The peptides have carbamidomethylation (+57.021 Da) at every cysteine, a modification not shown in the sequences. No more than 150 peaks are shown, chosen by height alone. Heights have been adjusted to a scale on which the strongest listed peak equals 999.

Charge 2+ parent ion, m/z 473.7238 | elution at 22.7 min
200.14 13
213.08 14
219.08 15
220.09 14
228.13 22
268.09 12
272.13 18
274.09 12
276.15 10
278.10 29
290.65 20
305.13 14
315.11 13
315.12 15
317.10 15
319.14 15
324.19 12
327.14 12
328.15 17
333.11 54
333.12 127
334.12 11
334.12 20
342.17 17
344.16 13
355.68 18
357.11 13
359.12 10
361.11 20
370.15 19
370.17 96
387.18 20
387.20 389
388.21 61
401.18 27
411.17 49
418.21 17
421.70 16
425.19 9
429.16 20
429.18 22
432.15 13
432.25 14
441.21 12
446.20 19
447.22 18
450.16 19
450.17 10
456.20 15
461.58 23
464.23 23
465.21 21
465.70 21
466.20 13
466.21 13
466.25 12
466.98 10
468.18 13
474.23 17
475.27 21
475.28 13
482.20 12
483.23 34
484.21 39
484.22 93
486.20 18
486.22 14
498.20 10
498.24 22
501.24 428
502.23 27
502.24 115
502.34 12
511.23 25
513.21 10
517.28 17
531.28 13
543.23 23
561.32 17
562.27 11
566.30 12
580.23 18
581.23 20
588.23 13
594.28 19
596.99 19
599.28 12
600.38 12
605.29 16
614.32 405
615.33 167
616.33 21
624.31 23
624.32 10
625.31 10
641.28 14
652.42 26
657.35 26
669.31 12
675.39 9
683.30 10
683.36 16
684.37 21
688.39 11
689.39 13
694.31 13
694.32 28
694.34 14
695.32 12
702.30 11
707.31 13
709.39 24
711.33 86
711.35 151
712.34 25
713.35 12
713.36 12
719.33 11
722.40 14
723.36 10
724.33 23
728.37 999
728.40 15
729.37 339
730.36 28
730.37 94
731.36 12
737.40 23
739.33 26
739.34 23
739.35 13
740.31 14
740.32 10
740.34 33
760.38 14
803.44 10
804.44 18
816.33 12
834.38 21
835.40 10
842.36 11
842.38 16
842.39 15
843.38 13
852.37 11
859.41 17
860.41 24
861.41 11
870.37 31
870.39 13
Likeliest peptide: SMNINPDR
Est. probability: 0.99
PTMs: none
Molecular formula: C37H63N13O14S
Error: -0.8 ppm
Explained intensity: 59%
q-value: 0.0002
Species: Candidatus Lokiarchaeum
Neutral mass: 945.433 Da
Fragment assignments: 219.08 -> b2, 305.13 -> a3, 333.12 -> b3, 334.12 -> b3 isotope, 355.68 -> y6-H2O++, 370.17 -> y3-NH3, 387.20 -> y3, 429.18 -> b4-NH3, 446.20 -> b4, 465.21 -> parent-NH3++, 483.23 -> y4-H2O, 484.22 -> y4-NH3, 501.24 -> y4, 502.24 -> y4 isotope, 543.23 -> b5-NH3, 614.32 -> y5, 615.33 -> y5 isotope, 616.33 -> y5 2nd isotope, 728.37 -> y6, 729.37 -> y6 isotope, 730.37 -> y6 2nd isotope, 842.39 -> y7-NH3, 859.41 -> y7

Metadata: Sample organism: Candidatus Lokiarchaeum ossiferum. The sample: material: formaldehyde-crosslinked cell lysate; treatment: IgG beads (control); extract: immunoprecipitation, on-bead digest. Proteolysis was carried out with trypsin. Spectra from timsTOF HT.